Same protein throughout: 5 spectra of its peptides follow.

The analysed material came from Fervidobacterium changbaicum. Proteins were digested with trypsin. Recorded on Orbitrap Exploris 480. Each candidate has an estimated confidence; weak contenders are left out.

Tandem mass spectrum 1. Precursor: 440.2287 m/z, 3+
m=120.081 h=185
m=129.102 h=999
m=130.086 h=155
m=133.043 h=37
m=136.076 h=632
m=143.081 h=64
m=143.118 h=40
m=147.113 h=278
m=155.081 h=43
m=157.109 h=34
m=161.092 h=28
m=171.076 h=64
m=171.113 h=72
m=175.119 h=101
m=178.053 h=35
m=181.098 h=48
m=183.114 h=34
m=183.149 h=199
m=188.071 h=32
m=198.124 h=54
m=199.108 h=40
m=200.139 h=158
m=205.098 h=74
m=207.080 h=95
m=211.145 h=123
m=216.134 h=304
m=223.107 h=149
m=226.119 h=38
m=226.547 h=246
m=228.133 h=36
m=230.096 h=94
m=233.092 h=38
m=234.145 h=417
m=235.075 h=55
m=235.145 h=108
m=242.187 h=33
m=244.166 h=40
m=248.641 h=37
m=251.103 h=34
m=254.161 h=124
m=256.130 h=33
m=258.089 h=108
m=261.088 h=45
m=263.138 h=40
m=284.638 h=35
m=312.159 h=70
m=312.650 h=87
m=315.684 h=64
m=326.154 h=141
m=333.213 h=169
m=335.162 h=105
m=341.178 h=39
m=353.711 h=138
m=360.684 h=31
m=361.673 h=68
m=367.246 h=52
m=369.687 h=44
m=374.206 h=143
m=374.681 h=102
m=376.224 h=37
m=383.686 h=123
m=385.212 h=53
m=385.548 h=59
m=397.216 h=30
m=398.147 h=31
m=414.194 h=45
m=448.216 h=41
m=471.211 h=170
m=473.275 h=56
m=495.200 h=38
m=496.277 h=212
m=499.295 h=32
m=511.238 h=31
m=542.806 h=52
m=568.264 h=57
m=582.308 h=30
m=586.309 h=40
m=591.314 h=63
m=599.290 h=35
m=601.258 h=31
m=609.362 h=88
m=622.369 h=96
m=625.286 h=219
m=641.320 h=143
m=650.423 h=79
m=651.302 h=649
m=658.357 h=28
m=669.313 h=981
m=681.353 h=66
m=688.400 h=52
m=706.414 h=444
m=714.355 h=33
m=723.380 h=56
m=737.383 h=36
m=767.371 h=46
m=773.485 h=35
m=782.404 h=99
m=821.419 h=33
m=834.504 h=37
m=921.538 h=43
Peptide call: M[Oxidation]SYSKPLYVSK, 99%
Fragment assignments:
| m/z | ion |
|---|---|
| 147.113 | y1 |
| 234.145 | y2 |
| 333.213 | y3 |
| 496.277 | y4 |
| 248.641 | y4++ |
| 609.362 | y5 |
| 706.414 | y6 |
| 353.711 | y6++ |
| 834.504 | y7 |
| 921.538 | y8 |
| 542.806 | y9++ |
| 235.075 | b2 |
| 129.102 | y1-H2O |
| 130.086 | y1-NH3 |
| 216.134 | y2-H2O |
| 688.400 | y6-H2O |
| 171.076 | b2-CH4SO |
| 207.080 | a2 |
| 374.206 | int(PLY) |
| 376.224 | int(LYV) |
| 473.275 | int(PLYV) |
| 136.076 | immonium Y |

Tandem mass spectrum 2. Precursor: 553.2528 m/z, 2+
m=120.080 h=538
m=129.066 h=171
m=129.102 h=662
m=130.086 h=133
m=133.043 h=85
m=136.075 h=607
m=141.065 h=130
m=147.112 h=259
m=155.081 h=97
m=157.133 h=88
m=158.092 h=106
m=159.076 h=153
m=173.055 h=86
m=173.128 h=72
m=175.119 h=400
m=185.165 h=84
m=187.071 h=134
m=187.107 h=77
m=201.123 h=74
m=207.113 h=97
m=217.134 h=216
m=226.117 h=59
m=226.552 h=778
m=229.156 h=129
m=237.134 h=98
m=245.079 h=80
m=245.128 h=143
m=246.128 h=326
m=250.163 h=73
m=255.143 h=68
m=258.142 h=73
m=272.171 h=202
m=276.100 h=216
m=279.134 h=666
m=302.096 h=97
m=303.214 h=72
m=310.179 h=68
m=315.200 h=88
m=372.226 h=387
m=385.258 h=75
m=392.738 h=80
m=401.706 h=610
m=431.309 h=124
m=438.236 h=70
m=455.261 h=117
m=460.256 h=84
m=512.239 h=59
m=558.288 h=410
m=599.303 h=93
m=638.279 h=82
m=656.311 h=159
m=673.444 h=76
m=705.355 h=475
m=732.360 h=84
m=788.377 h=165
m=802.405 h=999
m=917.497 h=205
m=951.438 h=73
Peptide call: DGMPFGEGPAK, 99%
Fragment assignments:
| m/z | ion |
|---|---|
| 147.112 | y1 |
| 315.200 | y3 |
| 372.226 | y4 |
| 558.288 | y6 |
| 705.355 | y7 |
| 802.405 | y8 |
| 401.706 | y8++ |
| 173.055 | b2 |
| 129.102 | y1-H2O |
| 130.086 | y1-NH3 |
| 201.123 | y2-NH3 |
| 276.100 | a3 |
| 226.117 | int(GPA) |
| 120.080 | immonium F |

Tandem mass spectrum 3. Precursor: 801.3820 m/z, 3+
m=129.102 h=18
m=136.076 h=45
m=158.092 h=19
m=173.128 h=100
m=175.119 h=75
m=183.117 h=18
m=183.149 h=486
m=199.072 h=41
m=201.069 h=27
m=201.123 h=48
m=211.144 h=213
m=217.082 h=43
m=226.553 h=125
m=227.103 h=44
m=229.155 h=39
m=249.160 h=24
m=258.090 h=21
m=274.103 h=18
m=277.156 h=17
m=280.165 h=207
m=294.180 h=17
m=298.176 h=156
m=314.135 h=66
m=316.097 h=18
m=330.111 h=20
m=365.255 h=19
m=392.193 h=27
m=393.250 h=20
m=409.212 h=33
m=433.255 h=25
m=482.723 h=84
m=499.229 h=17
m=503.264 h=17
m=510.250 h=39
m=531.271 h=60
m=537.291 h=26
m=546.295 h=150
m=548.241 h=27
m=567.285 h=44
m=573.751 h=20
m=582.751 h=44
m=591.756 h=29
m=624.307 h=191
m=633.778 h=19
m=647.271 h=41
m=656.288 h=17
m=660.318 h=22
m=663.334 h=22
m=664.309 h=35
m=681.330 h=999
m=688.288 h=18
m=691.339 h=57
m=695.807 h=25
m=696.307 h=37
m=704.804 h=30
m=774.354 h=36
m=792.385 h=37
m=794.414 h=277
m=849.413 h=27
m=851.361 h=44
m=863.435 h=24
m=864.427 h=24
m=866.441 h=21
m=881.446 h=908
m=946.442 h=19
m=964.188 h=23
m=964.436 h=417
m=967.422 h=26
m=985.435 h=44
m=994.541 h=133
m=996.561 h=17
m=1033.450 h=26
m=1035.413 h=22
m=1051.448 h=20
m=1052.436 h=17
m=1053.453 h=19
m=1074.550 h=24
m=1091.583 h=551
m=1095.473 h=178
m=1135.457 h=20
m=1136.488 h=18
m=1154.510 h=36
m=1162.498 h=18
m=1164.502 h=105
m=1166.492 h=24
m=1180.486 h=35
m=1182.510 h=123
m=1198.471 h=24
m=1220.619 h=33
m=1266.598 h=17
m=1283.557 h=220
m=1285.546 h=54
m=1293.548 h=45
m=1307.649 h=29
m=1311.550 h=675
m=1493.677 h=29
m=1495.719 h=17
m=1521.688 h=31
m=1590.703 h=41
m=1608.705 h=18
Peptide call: IYREETGDMSEPISIGGGTYAR, 99%
Fragment assignments:
| m/z | ion |
|---|---|
| 175.119 | y1 |
| 409.212 | y3 |
| 567.285 | y5 |
| 624.307 | y6 |
| 681.330 | y7 |
| 794.414 | y8 |
| 881.446 | y9 |
| 994.541 | y10 |
| 1091.583 | y11 |
| 546.295 | y11++ |
| 1220.619 | y12 |
| 1307.649 | y13 |
| 985.435 | y19++ |
| 277.156 | b2 |
| 433.255 | b3 |
| 691.339 | b5 |
| 792.385 | b6 |
| 849.413 | b7 |
| 964.436 | b8 |
| 482.723 | b8++ |
| 1095.473 | b9 |
| 548.241 | b9++ |
| 1182.510 | b10 |
| 591.756 | b10++ |
| 1311.550 | b11 |
| 656.288 | b11++ |
| 704.804 | b12++ |
| 1521.688 | b13 |
| 1608.705 | b14 |
| 158.092 | y1-NH3 |
| 392.193 | y3-NH3 |
| 664.309 | y7-NH3 |
| 863.435 | y9-H2O |
| 864.427 | y9-NH3 |
| 1074.550 | y11-NH3 |
| 537.291 | y11-H2O++ |
| 1164.502 | b10-H2O |
| 582.751 | b10-H2O++ |
| 1293.548 | b11-H2O |
| 647.271 | b11-H2O++ |
| 695.807 | b12-H2O++ |
| 1590.703 | b14-H2O |
| 249.160 | a2 |
| 1154.510 | a10 |
| 1283.557 | a11 |
| 173.128 | int(IS-CO) |
| 183.149 | int(PI-CO) |
| 199.072 | int(SE-H2O) |
| 201.123 | int(IS) |
| 211.144 | int(PI) |
| 217.082 | int(SE) |
| 227.103 | int(EP) |
| 274.103 | int(TGD) |
| 280.165 | int(PIS-H2O) |
| 298.176 | int(PIS) |
| 314.135 | int(SEP) |
| 136.076 | immonium Y |
| 696.307 | b12-H2O++ isotope |

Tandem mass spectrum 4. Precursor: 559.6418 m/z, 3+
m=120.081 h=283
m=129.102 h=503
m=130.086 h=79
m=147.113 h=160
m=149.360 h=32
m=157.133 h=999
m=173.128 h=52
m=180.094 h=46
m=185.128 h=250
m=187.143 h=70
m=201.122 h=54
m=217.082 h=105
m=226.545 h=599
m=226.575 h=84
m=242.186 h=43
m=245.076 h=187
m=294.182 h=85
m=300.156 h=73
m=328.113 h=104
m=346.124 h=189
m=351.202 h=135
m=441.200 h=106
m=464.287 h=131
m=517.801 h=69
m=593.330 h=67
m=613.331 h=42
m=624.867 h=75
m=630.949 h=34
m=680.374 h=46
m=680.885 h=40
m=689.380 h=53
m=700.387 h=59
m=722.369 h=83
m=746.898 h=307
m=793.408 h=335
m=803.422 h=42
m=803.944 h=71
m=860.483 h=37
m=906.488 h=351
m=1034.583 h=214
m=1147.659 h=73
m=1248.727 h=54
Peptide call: ALDETLKIAEELGFK, 99%
Fragment assignments:
| m/z | ion |
|---|---|
| 147.113 | y1 |
| 294.182 | y2 |
| 351.202 | y3 |
| 464.287 | y4 |
| 593.330 | y5 |
| 722.369 | y6 |
| 793.408 | y7 |
| 906.488 | y8 |
| 1034.583 | y9 |
| 517.801 | y9++ |
| 1147.659 | y10 |
| 1248.727 | y11 |
| 624.867 | y11++ |
| 689.380 | y12++ |
| 746.898 | y13++ |
| 185.128 | b2 |
| 300.156 | b3 |
| 129.102 | y1-H2O |
| 130.086 | y1-NH3 |
| 680.374 | y12-H2O++ |
| 680.885 | y12-NH3++ |
| 157.133 | a2 |
| 217.082 | int(DE-CO) |
| 242.186 | int(LK) |
| 245.076 | int(DE) |
| 328.113 | int(DET-H2O) |
| 346.124 | int(DET) |
| 120.081 | immonium F |

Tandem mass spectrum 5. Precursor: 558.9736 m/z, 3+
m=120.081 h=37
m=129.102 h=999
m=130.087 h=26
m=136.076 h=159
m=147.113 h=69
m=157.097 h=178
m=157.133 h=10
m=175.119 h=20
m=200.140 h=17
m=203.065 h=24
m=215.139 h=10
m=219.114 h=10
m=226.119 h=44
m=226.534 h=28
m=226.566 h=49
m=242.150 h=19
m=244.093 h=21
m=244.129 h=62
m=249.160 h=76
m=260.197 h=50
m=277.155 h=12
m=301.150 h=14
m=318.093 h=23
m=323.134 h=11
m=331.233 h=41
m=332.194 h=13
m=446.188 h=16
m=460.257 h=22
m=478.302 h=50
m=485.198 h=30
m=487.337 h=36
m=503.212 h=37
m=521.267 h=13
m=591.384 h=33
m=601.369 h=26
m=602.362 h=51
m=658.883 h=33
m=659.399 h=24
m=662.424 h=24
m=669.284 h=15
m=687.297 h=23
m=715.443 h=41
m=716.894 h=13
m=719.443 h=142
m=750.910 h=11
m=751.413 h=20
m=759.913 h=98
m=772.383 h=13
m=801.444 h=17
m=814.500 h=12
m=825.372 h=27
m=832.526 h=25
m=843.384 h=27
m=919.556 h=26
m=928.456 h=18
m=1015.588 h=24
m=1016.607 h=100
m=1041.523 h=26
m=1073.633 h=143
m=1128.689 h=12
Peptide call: GVSDDKGPSIGALFALK, 99%
Fragment assignments:
| m/z | ion |
|---|---|
| 147.113 | y1 |
| 260.197 | y2 |
| 331.233 | y3 |
| 478.302 | y4 |
| 591.384 | y5 |
| 662.424 | y6 |
| 719.443 | y7 |
| 832.526 | y8 |
| 919.556 | y9 |
| 1016.607 | y10 |
| 1073.633 | y11 |
| 601.369 | y12++ |
| 658.883 | y13++ |
| 759.913 | y15++ |
| 157.097 | b2 |
| 244.129 | b3 |
| 843.384 | b9 |
| 130.087 | y1-NH3 |
| 750.910 | y15-H2O++ |
| 226.119 | b3-H2O |
| 825.372 | b9-H2O |
| 129.102 | a2 |
| 203.065 | int(SD) |
| 219.114 | int(FA) |
| 242.150 | int(IGA) |
| 301.150 | int(DKG) |
| 318.093 | int(SDD) |
| 332.194 | int(ALF) |
| 446.188 | int(SDDK) |
| 120.081 | immonium F |
| 751.413 | y15-H2O++ isotope |

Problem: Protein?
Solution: Dipeptidase PepV (CBS1_03645, A0ABX5QR39).

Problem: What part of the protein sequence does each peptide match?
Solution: DGMPFGEGPAK (38-48), ALDETLKIAEELGFK (49-63), GVSDDKGPSIGALFALK (118-134), MSYSKPLYVSK (373-383), IYREETGDMSEPISIGGGTYAR (394-415).

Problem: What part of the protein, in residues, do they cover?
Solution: They cover 16% of the protein, 76 of its 463 residues.